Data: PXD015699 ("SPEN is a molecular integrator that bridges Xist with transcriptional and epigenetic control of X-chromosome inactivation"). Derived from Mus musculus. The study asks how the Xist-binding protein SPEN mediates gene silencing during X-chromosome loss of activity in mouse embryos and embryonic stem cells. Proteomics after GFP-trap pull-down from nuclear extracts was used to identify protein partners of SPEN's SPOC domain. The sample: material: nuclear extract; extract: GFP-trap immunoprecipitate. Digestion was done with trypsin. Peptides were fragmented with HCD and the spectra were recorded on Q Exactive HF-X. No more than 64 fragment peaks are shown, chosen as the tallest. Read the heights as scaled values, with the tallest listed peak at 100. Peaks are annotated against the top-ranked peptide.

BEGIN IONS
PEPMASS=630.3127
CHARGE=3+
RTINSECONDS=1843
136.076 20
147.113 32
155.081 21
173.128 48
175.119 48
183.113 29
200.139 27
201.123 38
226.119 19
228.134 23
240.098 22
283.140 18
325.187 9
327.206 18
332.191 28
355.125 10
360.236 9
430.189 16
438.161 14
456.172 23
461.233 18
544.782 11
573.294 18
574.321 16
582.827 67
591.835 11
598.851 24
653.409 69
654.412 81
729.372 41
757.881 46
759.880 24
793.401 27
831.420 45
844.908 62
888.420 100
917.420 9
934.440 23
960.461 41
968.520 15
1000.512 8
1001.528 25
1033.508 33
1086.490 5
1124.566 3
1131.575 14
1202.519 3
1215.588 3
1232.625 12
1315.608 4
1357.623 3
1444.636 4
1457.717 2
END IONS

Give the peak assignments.
147.113 [y1 +K], 332.191 [y3 +GQ], 461.233 [y4 +E], 574.321 [y5 +L], 968.520 [y8 +KEH], 1131.575 [y9 +Y], 1232.625 [y10 +T], 1457.717 [y12 +PQ], 729.372 [y12++], 757.881 [y13++ +G], 793.401 [y14++ +A], 844.908 [y15++ +C], 888.420 [y16++ +S], 201.123 [b2 +IS], 1315.608 [b12], 1215.588 [y10-NH3], 183.113 [b2-H2O], 173.128 [a2], 155.081 [GP internal], 226.119 [PQ internal], 283.140 [GPQ internal], 136.076 [imm(Y)]

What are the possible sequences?
ISCAGPQTYKEHLEGQK
Confidence in the match: very strong

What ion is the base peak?
For m/z 888.420, the assignment is y16++: the last 16 residues (SCAGPQTYKEHLEGQK), charge 2+.

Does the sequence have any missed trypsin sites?
Missed after K10; count 1.

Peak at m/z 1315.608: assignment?
m/z 1315.608, ion b12, the first 12 residues (ISCAGPQTYKEH), charge 1+.